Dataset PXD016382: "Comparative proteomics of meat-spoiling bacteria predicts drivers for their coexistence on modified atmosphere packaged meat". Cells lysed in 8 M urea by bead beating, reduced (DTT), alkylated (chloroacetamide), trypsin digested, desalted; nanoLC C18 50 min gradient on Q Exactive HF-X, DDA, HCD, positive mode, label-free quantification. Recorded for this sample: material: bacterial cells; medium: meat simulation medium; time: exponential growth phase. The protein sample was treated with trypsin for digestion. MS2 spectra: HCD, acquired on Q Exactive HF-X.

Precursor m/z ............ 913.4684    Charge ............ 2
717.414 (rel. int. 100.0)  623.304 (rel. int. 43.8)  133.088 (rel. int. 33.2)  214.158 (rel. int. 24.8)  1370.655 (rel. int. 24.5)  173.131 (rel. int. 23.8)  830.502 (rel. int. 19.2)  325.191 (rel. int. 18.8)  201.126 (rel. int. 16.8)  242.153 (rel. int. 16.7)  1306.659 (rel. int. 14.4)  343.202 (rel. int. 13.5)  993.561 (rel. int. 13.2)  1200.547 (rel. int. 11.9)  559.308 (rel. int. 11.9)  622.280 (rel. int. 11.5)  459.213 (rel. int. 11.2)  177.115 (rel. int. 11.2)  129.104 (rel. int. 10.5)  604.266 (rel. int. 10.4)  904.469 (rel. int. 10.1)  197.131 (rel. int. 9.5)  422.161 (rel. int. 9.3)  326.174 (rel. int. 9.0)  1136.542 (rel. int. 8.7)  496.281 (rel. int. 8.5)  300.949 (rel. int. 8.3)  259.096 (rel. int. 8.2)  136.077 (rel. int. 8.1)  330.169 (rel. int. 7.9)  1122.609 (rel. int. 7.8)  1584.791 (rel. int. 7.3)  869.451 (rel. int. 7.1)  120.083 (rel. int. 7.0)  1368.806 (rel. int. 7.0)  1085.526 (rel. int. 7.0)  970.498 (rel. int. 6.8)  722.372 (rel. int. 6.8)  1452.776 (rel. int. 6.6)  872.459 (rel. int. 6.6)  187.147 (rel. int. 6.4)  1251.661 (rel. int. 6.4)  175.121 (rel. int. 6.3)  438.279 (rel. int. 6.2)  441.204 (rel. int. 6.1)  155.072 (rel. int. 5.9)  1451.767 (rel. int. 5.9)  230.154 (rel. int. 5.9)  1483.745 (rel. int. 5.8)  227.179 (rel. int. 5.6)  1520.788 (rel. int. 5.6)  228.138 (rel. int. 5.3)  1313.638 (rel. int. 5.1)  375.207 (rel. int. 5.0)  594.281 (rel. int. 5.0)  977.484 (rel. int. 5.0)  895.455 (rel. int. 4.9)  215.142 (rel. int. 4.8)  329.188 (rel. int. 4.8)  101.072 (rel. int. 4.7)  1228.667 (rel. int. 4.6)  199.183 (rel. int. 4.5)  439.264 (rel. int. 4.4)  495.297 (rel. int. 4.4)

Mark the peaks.
a(1) 101.072
Imm-F 120.083
y(1) 175.121
a(2) 214.158
b(2) 242.153
b(3)-H2O 325.191
b(3)-NH3 326.174
b(3) 343.202
b(4)-H2O 438.279
b(4)-NH3 439.264
b(5)-H2O 495.297
b(5)-NH3 496.281
y(5)-CH4SO 559.308
y(5) 623.304
y(6) 722.372
y(7) 869.451
precursor-H2O 2+ 904.469
y(8) 970.498
y(9) 1085.526
y(10) 1200.547
y(12)-CH4SO 1306.659
y(11) 1313.638
y(12) 1370.655
y(13) 1483.745
y(14)-CH4SO 1520.788
y(14) 1584.791

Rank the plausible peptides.
QITIGLDDTFVPM(ox)GFR
Confidence: 90%
Lower-ranked matches: none close

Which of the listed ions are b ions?
b2 and b3.

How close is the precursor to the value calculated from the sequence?
The error is +7.8 ppm relative to the theoretical m/z of 913.4613.

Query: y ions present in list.
y1, y5, y6, y7, y8, y9, y10, y11, y12, y13 and y14.

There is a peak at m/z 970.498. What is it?
That peak, m/z 970.498, is y(8): the last 8 residues (TFVPMGFR), charge 1+.